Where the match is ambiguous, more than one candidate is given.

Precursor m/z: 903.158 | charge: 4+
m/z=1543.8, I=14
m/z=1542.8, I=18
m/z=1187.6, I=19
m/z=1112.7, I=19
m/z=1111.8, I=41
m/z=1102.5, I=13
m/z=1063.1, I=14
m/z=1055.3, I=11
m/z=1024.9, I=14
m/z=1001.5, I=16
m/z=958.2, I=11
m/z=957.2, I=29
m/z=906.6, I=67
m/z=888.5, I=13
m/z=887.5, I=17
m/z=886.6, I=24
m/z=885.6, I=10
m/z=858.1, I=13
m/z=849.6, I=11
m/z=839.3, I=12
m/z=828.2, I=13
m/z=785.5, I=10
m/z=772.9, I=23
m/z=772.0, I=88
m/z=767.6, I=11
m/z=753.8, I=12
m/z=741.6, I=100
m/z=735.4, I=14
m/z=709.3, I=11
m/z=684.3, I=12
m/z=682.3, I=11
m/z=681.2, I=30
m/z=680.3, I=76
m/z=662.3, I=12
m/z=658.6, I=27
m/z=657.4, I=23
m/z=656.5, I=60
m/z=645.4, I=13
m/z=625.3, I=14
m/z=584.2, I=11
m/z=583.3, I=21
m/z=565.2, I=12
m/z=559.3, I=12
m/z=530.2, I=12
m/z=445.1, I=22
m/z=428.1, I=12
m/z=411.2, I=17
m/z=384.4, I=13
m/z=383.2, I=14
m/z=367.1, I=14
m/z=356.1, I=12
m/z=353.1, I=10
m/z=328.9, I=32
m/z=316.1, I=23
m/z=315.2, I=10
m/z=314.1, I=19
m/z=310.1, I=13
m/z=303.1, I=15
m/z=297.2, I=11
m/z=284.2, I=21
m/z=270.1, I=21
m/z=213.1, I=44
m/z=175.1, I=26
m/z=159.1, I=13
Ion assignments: 175.1 (y1), 303.1 (y2), 559.3 (y4), 656.5 (y5), 328.9 (y5^2+), 785.5 (y6), 886.6 (y7), 1001.5 (y8), 1187.6 (y10), 1542.8 (y13), 772.0 (y13^2+), 858.1 (y15^2+), 906.6 (y16^2+), 957.2 (y17^2+), 1063.1 (y19^2+), 709.3 (y19^3+), 1111.8 (y20^2+), 741.6 (y20^3+), 316.1 (b2), 445.1 (b3), 645.4 (b5), 849.6 (b16^2+), 1102.5 (y20-18^2+), 530.2 (a4), 159.1 (immonium W), 657.4 (y5 M+1), 887.5 (y7 M+1), 1543.8 (y13 M+1)
Candidate: WEELSTSGSQPDAPPDTPGDPEEGEDTEPQKKR
Chance of being right: 99%
PTMs: none; Elemental formula: C151H229N41O62; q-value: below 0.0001; Organism: Mus musculus

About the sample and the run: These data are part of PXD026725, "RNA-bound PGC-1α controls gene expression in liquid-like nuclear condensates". Taxon: Mus musculus. Proteolysis was carried out with trypsin. Fragment tolerance: 0.5 m/z.